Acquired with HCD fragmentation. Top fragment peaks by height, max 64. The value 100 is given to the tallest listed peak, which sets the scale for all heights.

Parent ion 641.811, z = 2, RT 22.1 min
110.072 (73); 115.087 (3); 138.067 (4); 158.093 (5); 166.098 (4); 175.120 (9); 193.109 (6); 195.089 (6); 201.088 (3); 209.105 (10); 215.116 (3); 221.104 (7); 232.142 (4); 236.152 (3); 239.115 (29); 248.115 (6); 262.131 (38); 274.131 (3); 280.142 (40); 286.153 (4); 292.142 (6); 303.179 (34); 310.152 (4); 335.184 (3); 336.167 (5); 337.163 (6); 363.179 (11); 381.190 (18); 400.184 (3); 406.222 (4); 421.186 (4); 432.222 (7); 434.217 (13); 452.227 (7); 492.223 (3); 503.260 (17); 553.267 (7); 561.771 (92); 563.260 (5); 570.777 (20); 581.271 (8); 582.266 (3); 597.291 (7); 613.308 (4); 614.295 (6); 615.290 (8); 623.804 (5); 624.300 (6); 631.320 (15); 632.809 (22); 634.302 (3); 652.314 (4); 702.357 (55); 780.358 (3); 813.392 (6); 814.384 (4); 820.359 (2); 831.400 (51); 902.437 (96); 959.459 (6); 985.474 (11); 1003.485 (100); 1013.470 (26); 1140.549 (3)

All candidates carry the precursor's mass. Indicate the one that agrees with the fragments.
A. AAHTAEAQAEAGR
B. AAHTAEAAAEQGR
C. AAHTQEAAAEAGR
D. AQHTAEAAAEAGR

The answer is A.

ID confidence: 99%
Peak assignments:
y10	1003.485
y9	902.437
y11-H2O++	561.771
H immonium	110.072
y7	702.357
y8	831.400
b3	280.142
b3-H2O	262.131
y3	303.179
int(HT)	239.115
precursor-H2O++	632.809
y11++	570.777
b4	381.190
y5	503.260
y6	631.320
b5-H2O	434.217
b4-H2O	363.179
y10-H2O	985.474
int(AH)	209.105
y1	175.120
b6	581.271
y4	432.222
y12-H2O++	597.291
int(HT-H2O)	221.104
b5	452.227
int(AHT-H2O)	292.142
y8-H2O	813.392
y6-NH3	614.295
y1-NH3	158.093
b6-H2O	563.260
y2	232.142
int(AHT)	310.152
y6-H2O	613.308
b7	652.314
y3-NH3	286.153
b7-H2O	634.302
int(AE)	201.088
y11	1140.549
y2-NH3	215.116
int(AEAQ)	400.184
a2	115.087